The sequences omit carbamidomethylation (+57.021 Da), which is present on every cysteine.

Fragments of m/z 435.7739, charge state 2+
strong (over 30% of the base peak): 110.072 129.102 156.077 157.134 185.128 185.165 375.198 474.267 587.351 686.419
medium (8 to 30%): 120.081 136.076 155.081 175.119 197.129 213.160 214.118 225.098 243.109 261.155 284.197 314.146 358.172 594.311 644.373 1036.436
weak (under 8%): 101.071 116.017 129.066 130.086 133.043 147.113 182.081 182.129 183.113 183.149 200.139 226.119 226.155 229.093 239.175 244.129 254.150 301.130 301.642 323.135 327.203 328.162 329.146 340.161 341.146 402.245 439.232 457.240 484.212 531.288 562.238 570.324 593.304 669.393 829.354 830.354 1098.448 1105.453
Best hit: ALVIVNNK (confident, 99%)
Chemical formula: C39H71N11O11
Calculated monoisotopic mass: 869.5335 Da
Error: -0.2 ppm
Intensity explained: 58%
Backbone bonds with an ion: 6 of 7
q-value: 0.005
Order not fixed by the main ion series: A1-L2
Peak labels: 147.11 y1 | 261.16 y2 | 375.20 y3 | 474.27 y4 | 587.35 y5 | 686.42 y6 | 185.13 b2 | 284.20 b3 | 129.10 y1-H2O | 130.09 y1-NH3 | 244.13 y2-NH3 | 358.17 y3-NH3 | 457.24 y4-NH3 | 570.32 y5-NH3 | 669.39 y6-NH3 | 157.13 a2 | 185.17 int. LV-CO | 213.16 int. LV | 214.12 int. VN | 229.09 int. NN | 327.20 int. IVN | 328.16 int. VNN

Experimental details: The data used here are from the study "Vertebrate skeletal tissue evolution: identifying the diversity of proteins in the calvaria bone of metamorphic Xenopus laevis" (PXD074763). The biological material was derived from Xenopus laevis. Recorded for this sample: material: calvaria bone (frontoparietal); time: stage NF60 (metamorphic tadpole). Proteins were cut into peptides with trypsin. The spectra were recorded on Q Exactive HF-X. Charge deconvolution was applied to those fragments whose charge was readable.